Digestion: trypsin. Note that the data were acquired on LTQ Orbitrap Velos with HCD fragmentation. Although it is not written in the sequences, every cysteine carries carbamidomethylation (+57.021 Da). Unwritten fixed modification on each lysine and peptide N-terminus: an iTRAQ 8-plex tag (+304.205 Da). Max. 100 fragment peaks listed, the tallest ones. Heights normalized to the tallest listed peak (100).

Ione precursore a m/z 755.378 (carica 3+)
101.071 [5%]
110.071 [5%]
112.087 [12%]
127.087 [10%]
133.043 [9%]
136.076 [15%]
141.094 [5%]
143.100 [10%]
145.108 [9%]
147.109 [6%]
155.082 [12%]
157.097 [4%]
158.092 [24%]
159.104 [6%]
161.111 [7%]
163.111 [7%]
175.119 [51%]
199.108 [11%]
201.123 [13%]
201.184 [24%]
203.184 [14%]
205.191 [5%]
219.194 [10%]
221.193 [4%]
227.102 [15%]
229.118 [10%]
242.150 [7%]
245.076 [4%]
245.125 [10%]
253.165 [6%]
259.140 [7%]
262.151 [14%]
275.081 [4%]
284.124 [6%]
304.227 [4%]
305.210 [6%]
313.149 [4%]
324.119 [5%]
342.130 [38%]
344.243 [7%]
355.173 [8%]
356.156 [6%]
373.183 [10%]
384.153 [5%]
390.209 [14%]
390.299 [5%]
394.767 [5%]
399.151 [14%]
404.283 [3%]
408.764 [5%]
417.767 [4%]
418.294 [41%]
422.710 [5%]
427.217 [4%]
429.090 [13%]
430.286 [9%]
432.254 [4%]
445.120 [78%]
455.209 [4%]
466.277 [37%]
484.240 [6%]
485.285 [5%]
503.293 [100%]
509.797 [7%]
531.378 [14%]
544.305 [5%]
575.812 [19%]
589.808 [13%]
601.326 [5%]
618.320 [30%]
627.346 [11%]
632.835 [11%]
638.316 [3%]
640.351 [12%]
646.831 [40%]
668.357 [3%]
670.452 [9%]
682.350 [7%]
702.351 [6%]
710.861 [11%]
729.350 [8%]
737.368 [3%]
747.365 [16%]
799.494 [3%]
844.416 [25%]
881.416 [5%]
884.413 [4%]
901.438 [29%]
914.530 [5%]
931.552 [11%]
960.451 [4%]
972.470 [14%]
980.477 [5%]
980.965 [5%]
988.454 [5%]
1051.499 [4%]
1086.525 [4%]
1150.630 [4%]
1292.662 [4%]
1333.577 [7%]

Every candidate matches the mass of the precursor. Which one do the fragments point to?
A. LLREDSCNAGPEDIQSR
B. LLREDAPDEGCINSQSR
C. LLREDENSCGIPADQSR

The peptide is LLREDSCNAGPEDIQSR (A).

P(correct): 99%
Fragment annotation: 101.07 = Q immonium, 112.09 = R-NH3 immonium, 127.09 = int GP-CO, 133.04 = C(cam) immonium, 155.08 = int GP, 158.09 = y1-NH3, 175.12 = y1, 199.11 = int PE-CO, 201.12 = int DI-CO, 227.10 = int PE, 229.12 = int DI, 242.15 = int IQ, 245.08 = int ED, 245.13 = y2-NH3, 262.15 = y2, 275.08 = int CN, 284.12 = int GPE, 305.21 = intact tag, 324.12 = int PED-H2O, 342.13 = int PED, 344.24 = b3^2, 373.18 = y3-NH3, 390.21 = y3, 390.30 = a1, 399.15 = int GPED, 408.76 = b4^2, 418.29 = b1, 422.71 = y7^2, 455.21 = int PEDI, 466.28 = b5^2, 485.29 = y4-H2O, 503.29 = y4, 509.80 = b6^2, 531.38 = b2, 589.81 = b7^2, 618.32 = y5, 638.32 = b8-NH3^2, 646.83 = b8^2, 670.45 = b3-NH3, 682.35 = b9^2, 702.35 = b10-NH3^2, 710.86 = b10^2, 729.35 = y6-H2O, 747.37 = y6, 799.49 = b4-NH3, 844.42 = y7, 881.42 = b13^2, 884.41 = y8-NH3, 901.44 = y8, 914.53 = b5-NH3, 931.55 = b5, 972.47 = y9, 1086.53 = y10, 1292.66 = b8, 1333.58 = y12